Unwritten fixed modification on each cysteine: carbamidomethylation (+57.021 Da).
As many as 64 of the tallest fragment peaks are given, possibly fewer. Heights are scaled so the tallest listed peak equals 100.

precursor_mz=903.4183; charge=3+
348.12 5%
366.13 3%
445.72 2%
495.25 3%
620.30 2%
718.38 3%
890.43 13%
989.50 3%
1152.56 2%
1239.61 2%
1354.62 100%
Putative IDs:
1) (pyro)-QKSEAFSHRGDQLTTAEWEETM(ox)K - 55%
Measured neutral mass: 2707.233 Da
Annotation:
1354.62 b12

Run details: In terms of species, the sample is from Nematostella vectensis. Proteins were cut into peptides with trypsin. MS used: Q Exactive. Fragments with a clear isotope pattern were recalculated as singly charged ions.